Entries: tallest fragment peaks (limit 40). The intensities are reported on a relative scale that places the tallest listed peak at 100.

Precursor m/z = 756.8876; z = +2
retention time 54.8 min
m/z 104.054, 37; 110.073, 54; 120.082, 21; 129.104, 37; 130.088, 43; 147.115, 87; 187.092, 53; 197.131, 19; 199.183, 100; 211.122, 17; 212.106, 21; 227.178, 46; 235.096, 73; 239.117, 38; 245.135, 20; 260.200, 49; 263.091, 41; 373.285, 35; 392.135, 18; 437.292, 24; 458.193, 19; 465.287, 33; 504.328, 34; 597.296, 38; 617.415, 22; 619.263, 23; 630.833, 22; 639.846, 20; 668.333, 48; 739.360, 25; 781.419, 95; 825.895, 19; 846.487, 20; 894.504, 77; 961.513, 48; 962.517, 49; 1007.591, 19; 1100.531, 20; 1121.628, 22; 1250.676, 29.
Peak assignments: {"147.115": "y1 +K", "597.296": "y5", "668.333": "y6 +A", "781.419": "y7 +L", "894.504": "y8 +I", "1007.591": "y9 +L", "1121.628": "y10 +N", "1250.676": "y11 +E", "263.091": "b2 +MM", "392.135": "b3 +E", "619.263": "b5 +NL", "129.104": "y1-H2O", "130.088": "y1-NH3", "235.096": "a2", "199.183": "LI-CO internal", "227.178": "LI internal", "104.054": "imm. M"}
Best candidate: MMENLILATDAYK
Estimated confidence: 99%
Calculated mass: 1511.7364 Da | Precursor mass error: +16.0 ppm | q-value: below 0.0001 | Protein: Nicotinamide phosphoribosyltransferase (KIJ07_04065, A0ABS7V2I6) | Protein positions: 1-13 | Protein's organism: Leuconostoc gelidum

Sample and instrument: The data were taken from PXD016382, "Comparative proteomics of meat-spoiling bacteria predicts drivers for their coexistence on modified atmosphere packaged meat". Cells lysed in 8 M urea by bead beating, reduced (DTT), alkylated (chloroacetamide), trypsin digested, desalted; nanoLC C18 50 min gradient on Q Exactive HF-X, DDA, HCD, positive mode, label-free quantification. Recorded for this sample: material: bacterial cells; medium: meat simulation medium; time: exponential growth phase. Enzymatic digestion was performed using trypsin. The instrument in this experiment was Q Exactive HF-X; ions were fragmented by HCD.